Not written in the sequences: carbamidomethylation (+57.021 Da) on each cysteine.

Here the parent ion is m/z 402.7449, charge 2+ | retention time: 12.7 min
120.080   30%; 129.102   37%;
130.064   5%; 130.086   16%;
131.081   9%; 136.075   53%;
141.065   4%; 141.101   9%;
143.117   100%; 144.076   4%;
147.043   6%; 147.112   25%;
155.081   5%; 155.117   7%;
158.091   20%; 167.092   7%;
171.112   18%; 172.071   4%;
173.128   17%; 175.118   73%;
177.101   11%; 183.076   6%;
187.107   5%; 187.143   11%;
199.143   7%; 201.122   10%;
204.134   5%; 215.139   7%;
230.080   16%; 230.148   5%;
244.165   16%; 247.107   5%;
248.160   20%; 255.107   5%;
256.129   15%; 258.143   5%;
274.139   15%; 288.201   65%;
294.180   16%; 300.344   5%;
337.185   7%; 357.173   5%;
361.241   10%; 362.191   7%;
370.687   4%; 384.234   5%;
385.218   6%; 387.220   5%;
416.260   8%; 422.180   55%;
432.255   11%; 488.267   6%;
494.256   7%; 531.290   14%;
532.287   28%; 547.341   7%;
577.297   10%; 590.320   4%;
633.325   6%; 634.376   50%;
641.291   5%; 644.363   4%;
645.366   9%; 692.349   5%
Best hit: AVSSVITK (prob. 90%)
Modifications: none; Molecular formula: C35H65N9O12; Error: -0.0 ppm; Cleavages seen: 5 of 7; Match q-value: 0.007; Observed mass: 803.475 Da
Fragment matches: {"y1-18": 129.102, "y1-17": 130.086, "a2": 143.117, "y1": 147.112, "b2": 171.112, "a3": 230.148, "y2": 248.160, "int(VSS-18)": 256.129, "b3": 258.143, "int(VSS)": 274.139, "y3": 361.241, "int(SSVI)": 387.220, "y5": 547.341, "y6": 634.376}

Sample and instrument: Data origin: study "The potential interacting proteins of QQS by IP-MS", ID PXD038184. Material from Arabidopsis thaliana was analysed. Conditions of this sample: material: anthers; time: flower stage 12-15; extract: immunoprecipitate. Proteolysis was carried out with trypsin. Instrument: LTQ, HCD.